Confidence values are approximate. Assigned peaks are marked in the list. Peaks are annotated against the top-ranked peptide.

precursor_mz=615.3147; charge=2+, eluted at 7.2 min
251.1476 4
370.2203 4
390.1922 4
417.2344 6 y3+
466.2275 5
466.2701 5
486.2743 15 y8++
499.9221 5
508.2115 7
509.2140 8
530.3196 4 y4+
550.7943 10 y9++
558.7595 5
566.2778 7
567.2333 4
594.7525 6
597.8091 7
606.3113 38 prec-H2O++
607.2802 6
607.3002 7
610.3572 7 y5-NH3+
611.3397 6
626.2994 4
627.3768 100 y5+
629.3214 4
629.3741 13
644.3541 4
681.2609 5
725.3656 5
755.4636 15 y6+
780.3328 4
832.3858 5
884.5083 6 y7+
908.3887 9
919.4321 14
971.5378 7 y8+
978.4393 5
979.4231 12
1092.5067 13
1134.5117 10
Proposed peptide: EESEKPLIER
Match probability: 99%
Alternative assignments: none
Modifications: none
Chemical formula: C52H88N14O20
Theoretical neutral mass: 1228.6299 Da
Backbone bonds with an ion: 7 of 9
Precursor neutral mass: 1228.615 Da
Stretches of unproven order: I8-R10

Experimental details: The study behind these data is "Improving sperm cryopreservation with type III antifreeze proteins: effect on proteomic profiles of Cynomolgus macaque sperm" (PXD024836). Sample conditions: organism: Macaca fascicularis; material: sperm. Proteins were digested with trypsin. Run on timsTOF Pro.